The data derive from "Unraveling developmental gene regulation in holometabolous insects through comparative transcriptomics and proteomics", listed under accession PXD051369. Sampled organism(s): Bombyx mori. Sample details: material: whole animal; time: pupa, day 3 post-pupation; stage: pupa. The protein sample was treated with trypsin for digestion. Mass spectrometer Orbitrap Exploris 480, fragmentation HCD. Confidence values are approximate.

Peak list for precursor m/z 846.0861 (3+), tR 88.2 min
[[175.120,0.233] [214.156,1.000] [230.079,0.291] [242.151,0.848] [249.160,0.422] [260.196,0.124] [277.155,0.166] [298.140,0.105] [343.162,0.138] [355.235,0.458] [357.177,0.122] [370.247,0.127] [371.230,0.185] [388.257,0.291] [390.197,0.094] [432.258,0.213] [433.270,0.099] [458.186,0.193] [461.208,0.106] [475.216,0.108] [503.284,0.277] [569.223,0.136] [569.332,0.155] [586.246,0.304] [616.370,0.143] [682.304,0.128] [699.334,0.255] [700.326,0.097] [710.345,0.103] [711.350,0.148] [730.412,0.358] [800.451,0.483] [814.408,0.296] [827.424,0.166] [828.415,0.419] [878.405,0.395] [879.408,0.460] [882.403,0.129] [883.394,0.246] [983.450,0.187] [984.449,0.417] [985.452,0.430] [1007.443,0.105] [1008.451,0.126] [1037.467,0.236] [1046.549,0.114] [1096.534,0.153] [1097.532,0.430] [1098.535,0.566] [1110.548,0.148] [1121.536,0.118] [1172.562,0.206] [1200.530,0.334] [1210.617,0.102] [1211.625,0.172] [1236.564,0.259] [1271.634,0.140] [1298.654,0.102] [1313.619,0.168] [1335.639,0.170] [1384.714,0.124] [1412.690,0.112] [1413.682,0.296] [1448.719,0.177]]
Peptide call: LQGAAHGDDTAYIIYM[Oxidation]PSLINEK
Confidence: 90%
Close rivals: none
Modified residues: oxidation on M16
Monoisotopic mass: 2535.2315 Da
Intensity explained: 27%
Bond coverage: 9 of 22
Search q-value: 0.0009
Measured neutral mass: 2535.236 Da
Residues the ladder does not order: L1-Q2, G3-A11, Y15-M16, P17-S18, N21-K23
Labelled peaks: 214.156 a2+, 242.151 b2+, 357.177 int(INE), 390.197 y3+, 503.284 y4+, 616.370 y5+, 800.451 y7+, 827.424 y14-H2O++, 1037.467 b11+, 1046.549 y9-CH4SO+, 1110.548 y9+, 1200.530 b12+, 1313.619 b13+